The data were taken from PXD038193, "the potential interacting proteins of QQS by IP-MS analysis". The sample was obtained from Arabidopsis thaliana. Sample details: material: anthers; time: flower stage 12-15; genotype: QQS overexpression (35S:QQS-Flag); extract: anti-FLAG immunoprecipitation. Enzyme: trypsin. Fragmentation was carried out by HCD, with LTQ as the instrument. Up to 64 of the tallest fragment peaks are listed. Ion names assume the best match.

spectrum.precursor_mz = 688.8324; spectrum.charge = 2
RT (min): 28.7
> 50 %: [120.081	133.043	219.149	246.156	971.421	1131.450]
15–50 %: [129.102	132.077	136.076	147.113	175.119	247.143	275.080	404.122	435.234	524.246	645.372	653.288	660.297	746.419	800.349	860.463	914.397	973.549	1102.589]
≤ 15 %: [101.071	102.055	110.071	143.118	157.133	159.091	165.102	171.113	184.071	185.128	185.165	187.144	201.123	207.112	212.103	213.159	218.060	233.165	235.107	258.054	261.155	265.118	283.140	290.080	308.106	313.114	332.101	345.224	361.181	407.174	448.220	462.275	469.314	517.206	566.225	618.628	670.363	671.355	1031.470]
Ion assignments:
175.12 y1
435.23 y3
645.37 y5
746.42 y6
860.46 y7
973.55 y8
1102.59 y9
275.08 b2
404.12 b3
517.21 b4
258.05 b2-NH3
102.06 E immonium
133.04 C(cam) immonium
136.08 Y immonium
Shortlist:
* NC[Carbamidomethyl]EINTPLPYR (0.99)
Modifications: carbamidomethylation on C2
Theoretical neutral mass: 1375.6554 Da
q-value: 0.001
From protein: UPF0725 protein At1g23960 (At1g23960, Q8RXM6)
Protein's organism: Arabidopsis thaliana